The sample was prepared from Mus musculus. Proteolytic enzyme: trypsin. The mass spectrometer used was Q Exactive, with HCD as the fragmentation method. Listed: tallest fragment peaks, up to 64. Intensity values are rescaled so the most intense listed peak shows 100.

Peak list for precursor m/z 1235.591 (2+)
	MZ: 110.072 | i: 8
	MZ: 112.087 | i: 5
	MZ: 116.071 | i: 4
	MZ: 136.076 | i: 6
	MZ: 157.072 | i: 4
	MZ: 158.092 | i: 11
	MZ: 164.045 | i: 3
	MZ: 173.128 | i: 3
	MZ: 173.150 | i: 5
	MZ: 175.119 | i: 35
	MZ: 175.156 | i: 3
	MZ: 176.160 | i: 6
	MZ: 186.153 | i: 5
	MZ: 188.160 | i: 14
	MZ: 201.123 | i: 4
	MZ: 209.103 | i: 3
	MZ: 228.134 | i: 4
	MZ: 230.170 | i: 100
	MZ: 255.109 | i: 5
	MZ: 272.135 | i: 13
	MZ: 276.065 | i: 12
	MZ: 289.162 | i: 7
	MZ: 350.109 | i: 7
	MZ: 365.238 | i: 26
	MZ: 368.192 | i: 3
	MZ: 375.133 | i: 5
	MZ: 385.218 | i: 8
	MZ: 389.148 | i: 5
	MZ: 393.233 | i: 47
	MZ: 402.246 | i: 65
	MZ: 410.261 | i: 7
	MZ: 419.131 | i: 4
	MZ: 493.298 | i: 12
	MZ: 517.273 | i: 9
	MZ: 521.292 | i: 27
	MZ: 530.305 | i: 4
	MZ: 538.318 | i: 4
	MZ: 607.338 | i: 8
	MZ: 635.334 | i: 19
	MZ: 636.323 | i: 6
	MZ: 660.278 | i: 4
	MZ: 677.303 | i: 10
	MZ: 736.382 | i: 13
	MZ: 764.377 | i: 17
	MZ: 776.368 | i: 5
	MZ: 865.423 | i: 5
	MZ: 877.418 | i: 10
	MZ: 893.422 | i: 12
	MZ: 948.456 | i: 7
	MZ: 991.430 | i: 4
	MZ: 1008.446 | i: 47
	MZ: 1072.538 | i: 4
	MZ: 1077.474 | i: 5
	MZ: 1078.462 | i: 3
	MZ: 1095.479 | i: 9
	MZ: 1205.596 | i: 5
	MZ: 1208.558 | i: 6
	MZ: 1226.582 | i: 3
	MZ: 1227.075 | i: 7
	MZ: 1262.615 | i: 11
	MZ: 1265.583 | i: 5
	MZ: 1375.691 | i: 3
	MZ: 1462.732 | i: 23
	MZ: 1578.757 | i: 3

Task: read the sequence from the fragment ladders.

Given a precursor m/z of 1235.591 and a charge of 2+, the neutral mass equals 2469.167 Da.

y ions in order from the C-terminus, measured from water plus a proton (19.018):
y1 175.119: +156.101 = R
y2 289.162: +114.043 = N
y3 402.246: +113.084 = L/I
y4 517.273: +115.027 = D
y5 677.303: +160.030 = C(+57.02)
y6 776.368: +99.065 = V
y7 877.418: +101.050 = T
y8 948.456: +71.038 = A
y(n) 1205.596: +257.140 = a mass that would fit R + T
y(n) 1262.615: +57.019 = G
y(n) 1375.691: +113.076 = L/I
y(n) 1462.732: +87.041 = S
Remainder from the last y ion to MH+: 1007.44 = a gap, left open

b ions in order from the N-terminus, measured from a proton (1.007):
b1 393.233: +392.226 = Y with the terminal +229.16
b2 521.292: +128.059 = Q
b3 635.334: +114.042 = N
b4 764.377: +129.043 = E
b5 893.422: +129.045 = E
b6 1008.446: +115.024 = D
b7 1095.479: +87.033 = S
b8 1208.558: +113.079 = L/I
b9 1265.583: +57.025 = G

From these steps alone: [TMT6plex]-YQNEEDSLG[257.140]ATVC[Carbamidomethyl]DLNR. Each L may be isoleucine.

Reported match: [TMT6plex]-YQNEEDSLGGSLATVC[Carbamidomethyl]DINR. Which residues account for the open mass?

Gap 257.140 -> GSL (257.138)
Calculated mass 2469.164 Da; observed 2469.167 Da.

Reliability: secure, 99%
Peak annotations: immonium R-NH3 112.087 | immonium Y 136.076 | y1-NH3 158.092 | int(SL-CO) 173.128 | y1 175.119 | int(SL) 201.123 | int(IN) 228.134 | whole tag 230.170 | y2-NH3 272.135 | int(C[Carbamidomethyl]D) 276.065 | y2 289.162 | a1 365.238 | int(VC[Carbamidomethyl]D) 375.133 | y3-NH3 385.218 | int(C[Carbamidomethyl]DI) 389.148 | b1 393.233 | y3 402.246 | a2 493.298 | y4 517.273 | b2 521.292 | a3 607.338 | b3 635.334 | y5-NH3 660.278 | y5 677.303 | a4 736.382 | b4 764.377 | y6 776.368 | a5 865.423 | y7 877.418 | b5 893.422 | y8 948.456 | b6 1008.446 | b7-H2O 1077.474 | b7 1095.479 | y11 1205.596 | b8 1208.558 | p-H2O++ 1226.582 | p-NH3++ 1227.075 | y12 1262.615 | b9 1265.583 | y13 1375.691 | y14 1462.732